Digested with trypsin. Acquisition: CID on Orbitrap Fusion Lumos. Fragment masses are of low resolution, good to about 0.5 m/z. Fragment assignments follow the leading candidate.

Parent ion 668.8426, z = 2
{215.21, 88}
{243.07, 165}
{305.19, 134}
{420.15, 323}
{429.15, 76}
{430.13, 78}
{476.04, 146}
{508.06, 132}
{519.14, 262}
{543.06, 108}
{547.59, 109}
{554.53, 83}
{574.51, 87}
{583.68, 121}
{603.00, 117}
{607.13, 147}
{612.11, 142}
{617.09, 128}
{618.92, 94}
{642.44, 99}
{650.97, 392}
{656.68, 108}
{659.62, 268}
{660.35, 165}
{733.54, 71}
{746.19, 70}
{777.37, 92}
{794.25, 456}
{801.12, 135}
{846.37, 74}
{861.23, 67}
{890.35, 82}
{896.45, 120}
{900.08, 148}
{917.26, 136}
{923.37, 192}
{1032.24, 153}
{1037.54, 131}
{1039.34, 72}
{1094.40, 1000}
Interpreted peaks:
b4: 429.15
y4: 476.04
y9^2+: 519.14
y10^2+: 583.68
y5: 607.13
b6: 617.09
precursor-H2O^2+: 659.62
b8: 861.23
y8-H2O: 890.35
y9: 1037.54
Potential peptides:
  GIEESTLMTLSR, very high
Modified residues: none
Chemical formula: C55H97N15O21S
Monoisotopic mass: 1335.6704 Da
Share of listed intensity explained: 22%
Cleavages seen: 6 of 11
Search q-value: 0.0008
Observed mass: 1335.671 Da